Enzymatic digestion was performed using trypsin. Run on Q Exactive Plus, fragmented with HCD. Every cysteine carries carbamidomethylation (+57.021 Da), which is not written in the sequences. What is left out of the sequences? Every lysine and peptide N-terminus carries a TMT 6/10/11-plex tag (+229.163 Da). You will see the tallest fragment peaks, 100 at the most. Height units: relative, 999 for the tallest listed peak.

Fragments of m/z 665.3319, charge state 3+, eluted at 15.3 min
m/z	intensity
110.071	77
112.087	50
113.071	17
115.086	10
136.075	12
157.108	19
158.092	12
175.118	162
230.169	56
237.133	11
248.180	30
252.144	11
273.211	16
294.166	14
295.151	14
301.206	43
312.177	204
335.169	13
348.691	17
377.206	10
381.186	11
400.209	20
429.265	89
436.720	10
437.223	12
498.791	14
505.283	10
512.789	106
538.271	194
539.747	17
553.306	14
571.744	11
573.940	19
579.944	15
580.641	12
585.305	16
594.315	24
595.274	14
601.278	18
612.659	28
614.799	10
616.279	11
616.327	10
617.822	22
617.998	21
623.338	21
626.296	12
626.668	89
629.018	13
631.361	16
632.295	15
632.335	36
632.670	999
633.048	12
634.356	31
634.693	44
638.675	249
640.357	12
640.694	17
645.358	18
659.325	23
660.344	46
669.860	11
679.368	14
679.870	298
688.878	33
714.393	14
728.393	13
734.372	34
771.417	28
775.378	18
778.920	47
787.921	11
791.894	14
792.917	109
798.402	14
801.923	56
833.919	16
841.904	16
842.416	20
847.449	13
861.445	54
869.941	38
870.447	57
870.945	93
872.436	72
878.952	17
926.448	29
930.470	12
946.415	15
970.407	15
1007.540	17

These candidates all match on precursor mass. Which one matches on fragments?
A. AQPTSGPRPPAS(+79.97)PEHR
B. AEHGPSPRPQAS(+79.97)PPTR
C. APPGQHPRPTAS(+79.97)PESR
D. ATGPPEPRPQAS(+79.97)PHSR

AQPTSGPRPPAS(+79.97)PEHR (A). b and y ions matched in the spectrum: 11 for A, 3 for B, 2 for C and 3 for D.

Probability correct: 99%
Peak labels: {"175.12": "y1", "312.18": "y2", "538.27": "y4", "970.41": "y8", "301.21": "b1", "429.27": "b2", "714.39": "b5", "771.42": "b6", "512.79": "b8++", "645.36": "b11++", "841.90": "b14++", "157.11": "y1-H2O", "158.09": "y1-NH3", "294.17": "y2-H2O", "295.15": "y2-NH3", "775.38": "y7-H3PO4", "872.44": "y8-H3PO4", "436.72": "y8-H3PO4++", "734.37": "y14-H3PO4++", "798.40": "y15-H3PO4++", "1007.54": "b8-NH3", "679.87": "b12-H3PO4++", "728.39": "b13-H3PO4++", "792.92": "b14-H3PO4++", "861.45": "b15-H3PO4++", "273.21": "a1", "632.67": "p-H3PO4+++", "659.33": "p-H2O+++", "110.07": "immonium H", "112.09": "immonium R-NH3", "230.17": "cleaved tag", "437.22": "y8-H3PO4++ 13C"}